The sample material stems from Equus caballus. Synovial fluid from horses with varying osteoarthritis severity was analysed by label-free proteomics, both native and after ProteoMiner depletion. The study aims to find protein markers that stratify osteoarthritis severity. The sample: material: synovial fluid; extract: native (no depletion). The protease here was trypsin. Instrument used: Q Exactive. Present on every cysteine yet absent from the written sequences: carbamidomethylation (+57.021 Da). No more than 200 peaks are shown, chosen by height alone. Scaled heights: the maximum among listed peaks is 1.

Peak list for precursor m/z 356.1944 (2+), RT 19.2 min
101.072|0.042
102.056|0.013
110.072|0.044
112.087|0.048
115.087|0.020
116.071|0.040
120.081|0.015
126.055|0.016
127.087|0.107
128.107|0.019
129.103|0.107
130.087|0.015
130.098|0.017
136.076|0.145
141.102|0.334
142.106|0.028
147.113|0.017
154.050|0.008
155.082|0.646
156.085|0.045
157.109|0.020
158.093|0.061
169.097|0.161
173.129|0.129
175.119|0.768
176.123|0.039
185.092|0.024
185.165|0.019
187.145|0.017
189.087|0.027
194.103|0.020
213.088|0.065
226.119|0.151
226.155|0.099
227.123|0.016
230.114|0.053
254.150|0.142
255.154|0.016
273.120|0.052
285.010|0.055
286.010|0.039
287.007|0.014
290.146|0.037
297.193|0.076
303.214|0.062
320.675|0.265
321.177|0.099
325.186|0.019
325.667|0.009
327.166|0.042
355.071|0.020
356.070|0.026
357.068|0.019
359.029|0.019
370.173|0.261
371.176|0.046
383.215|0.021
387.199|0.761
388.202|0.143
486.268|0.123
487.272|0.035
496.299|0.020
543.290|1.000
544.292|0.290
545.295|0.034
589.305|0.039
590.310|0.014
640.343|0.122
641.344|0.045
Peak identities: immonium R-NH3 = 112.087, a2 = 141.102, a2 M+1 = 142.106, y1-H2O = 157.109, y1-NH3 = 158.093, b2 = 169.097, y1 = 175.119, y1 M+1 = 176.123, int. PD-CO = 185.092, int. PD = 213.088, b3 = 226.119, b3 M+1 = 227.123, int. GVP = 254.150, int. GVP M+1 = 255.154, y2-NH3 = 273.120, y2 = 290.146, a4 = 297.193, b4 = 325.186, y3-NH3 = 370.173, y3-NH3 M+1 = 371.176, y3 = 387.199, y3 M+1 = 388.202, y4 = 486.268, y4 M+1 = 487.272, y5 = 543.290, y5 M+1 = 544.292, y5 M+2 = 545.295
Sequences that fit:
- VS[Dehydrated]GVPDR (confidence 0.85)
Elemental formula: C30H50N10O10 | Backbone bonds with an ion: 5 of 6 | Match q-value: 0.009